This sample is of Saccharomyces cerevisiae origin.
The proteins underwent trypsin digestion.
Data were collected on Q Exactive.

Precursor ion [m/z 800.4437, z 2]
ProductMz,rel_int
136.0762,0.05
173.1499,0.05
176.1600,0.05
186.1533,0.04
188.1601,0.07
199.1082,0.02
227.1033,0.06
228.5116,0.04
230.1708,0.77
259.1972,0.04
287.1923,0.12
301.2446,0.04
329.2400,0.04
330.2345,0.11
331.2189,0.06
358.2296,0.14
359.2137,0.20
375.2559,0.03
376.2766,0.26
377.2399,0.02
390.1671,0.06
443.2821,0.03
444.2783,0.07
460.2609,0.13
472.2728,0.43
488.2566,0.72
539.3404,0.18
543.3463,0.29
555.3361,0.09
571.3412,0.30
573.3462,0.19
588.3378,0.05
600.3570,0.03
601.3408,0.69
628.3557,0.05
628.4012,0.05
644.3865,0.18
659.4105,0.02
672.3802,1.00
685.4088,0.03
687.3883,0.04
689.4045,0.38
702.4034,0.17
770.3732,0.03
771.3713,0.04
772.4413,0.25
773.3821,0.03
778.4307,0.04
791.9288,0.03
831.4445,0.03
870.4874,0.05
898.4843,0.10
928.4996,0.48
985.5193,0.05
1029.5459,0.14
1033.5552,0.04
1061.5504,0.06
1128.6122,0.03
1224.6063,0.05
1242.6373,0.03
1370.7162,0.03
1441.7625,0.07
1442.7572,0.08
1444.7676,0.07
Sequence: [+229.1629]-GANVTPEYYK[+229.1629] (prob. 99%)
Modifications: a TMT 6/10/11-plex tag on the N-terminus and a TMT 6/10/11-plex tag on K10; Elemental formula: C68[13C]8H116N14[15N]2O21; Calculated monoisotopic mass: 1598.8710 Da; Error: +1.2 ppm; Intensity explained: 45%; Bonds covered: 9 of 9; Species: Saccharomyces cerevisiae; Measured neutral mass: 1598.873 Da; Cleavage: one end was not made by the enzyme; Order taken from the database: none
Explained peaks: 136.0762 is imm Y, 199.1082 is internal TP, 227.1033 is internal PE, 230.1708 is tag ion, 259.1972 is a1, 287.1923 is b1, 330.2345 is a2, 358.2296 is b2, 376.2766 is y1, 390.1671 is internal PEY, 444.2783 is a3, 472.2728 is b3, 539.3404 is y2, 543.3463 is a4, 571.3412 is b4, 702.4034 is y3, 791.9288 is precursor-NH3²⁺, 831.4445 is y4, 870.4874 is a7, 898.4843 is b7, 928.4996 is y5, 1029.5459 is y6, 1033.5552 is a8, 1061.5504 is b8, 1128.6122 is y7, 1224.6063 is b9